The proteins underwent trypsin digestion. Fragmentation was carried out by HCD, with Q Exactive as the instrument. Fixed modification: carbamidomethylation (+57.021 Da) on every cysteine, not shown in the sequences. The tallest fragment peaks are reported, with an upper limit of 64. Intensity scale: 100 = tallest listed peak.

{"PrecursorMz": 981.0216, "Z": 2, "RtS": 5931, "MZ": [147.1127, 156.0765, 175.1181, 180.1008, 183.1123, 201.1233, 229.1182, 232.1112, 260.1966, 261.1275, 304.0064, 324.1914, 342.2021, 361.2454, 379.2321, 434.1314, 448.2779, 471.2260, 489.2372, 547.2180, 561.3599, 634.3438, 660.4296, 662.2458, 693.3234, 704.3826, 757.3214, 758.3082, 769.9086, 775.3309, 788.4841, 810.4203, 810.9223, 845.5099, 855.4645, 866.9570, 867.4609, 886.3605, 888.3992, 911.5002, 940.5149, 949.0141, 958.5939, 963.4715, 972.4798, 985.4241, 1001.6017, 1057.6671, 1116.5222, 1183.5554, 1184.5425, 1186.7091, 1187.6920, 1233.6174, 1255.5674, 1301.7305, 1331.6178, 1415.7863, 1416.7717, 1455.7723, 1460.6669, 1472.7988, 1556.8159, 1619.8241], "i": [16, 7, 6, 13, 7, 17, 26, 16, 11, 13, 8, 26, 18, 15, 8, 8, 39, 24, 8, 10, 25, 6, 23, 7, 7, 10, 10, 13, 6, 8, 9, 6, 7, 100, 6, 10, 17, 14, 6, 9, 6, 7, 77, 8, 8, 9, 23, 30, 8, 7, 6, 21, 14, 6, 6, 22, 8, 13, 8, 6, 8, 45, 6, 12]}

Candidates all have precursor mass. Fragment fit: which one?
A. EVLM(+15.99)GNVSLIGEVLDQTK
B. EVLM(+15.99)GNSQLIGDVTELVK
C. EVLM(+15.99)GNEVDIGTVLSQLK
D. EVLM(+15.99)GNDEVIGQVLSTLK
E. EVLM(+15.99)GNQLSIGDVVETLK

D

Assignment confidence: 0.99
Peaks accounted for:
mz,ion
147.1127,y1
201.1233,a2
229.1182,b2
260.1966,y2
261.1275,internal LM(+15.99)
324.1914,b3-H2O
342.2021,b3
361.2454,y3
434.1314,internal M(+15.99)GND
448.2779,y4
471.2260,b4-H2O
489.2372,b4
561.3599,y5
660.4296,y6
757.3214,b7-H2O
758.3082,b7-NH3
775.3309,b7
788.4841,y7
810.4203,y15^2
810.9223,y15^2 isotope
845.5099,y8
866.9570,y16^2
867.4609,y16^2 isotope
886.3605,b8-H2O
949.0141,parent-CH4SO^2
958.5939,y9
985.4241,b9-H2O
1057.6671,y10
1116.5222,b10
1186.7091,y11
1301.7305,y12
1415.7863,y13
1455.7723,y14-NH3
1472.7988,y14
1619.8241,y15